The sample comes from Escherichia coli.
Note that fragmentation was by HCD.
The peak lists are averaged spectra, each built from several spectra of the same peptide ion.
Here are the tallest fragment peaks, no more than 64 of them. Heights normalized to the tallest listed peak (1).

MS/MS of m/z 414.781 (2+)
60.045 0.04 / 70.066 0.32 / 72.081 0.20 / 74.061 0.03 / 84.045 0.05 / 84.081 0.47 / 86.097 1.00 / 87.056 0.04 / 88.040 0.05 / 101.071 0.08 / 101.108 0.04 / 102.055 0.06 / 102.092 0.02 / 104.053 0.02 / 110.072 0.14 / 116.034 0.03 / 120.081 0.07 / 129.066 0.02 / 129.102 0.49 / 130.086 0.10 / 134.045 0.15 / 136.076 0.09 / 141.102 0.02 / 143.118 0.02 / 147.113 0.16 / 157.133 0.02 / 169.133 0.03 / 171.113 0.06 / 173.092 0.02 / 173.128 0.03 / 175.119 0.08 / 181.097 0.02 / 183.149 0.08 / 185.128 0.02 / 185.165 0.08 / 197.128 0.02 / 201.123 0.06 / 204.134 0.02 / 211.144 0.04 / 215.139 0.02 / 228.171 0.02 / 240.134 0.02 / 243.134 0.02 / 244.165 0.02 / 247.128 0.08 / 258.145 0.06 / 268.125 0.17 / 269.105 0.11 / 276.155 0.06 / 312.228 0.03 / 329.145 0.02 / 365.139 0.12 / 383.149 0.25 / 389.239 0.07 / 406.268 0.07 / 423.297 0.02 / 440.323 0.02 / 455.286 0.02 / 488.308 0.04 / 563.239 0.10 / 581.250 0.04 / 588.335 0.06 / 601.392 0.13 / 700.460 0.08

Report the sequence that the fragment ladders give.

Given a precursor m/z of 414.781 and a charge of 2+, the neutral mass equals 827.547 Da.

The y ions, taken from the C-terminus, build up from water plus a proton (19.018):
y1 147.113: +128.095 = K
y2 276.155: +129.042 = E
y3 389.239: +113.084 = L/I
y4 488.308: +99.069 = V
y5 601.392: +113.084 = L/I
y6 700.460: +99.068 = V
From the final y ion to the full peptide (MH+): 128.09 = K

The b ladder begins at 1.007 (a proton) and is read from the N-terminus:
b2 228.171: +227.164 = tentatively K + V, order unknown
b4 440.323: +212.152 = tentatively L/I + V, order unknown
From: last b ion; to: whole peptide (MH+ - H2O); difference: 370.22 = a stretch that the mass alone does not identify

The peptide assignment is KVLVIEK, for which the calculated mass is 827.548 Da. The ladders do not distinguish L from I.

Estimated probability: 0.99
Fragment ions: 147.11 = y1; 276.16 = y2; 389.24 = y3; 488.31 = y4; 601.39 = y5; 700.46 = y6; 228.17 = b2; 440.32 = b4; 129.10 = y1-H2O; 130.09 = y1-NH3; 258.15 = y2-H2O; 211.14 = b2-NH3; 423.30 = b4-NH3; 101.11 = a1; 406.27 = parent-NH3^2+; 312.23 = int(VLV); 455.29 = int(LVIE); 72.08 = imm. V; 84.05 = imm. E-H2O; 84.08 = imm. K-NH3; 86.10 = imm. L/I; 102.06 = imm. E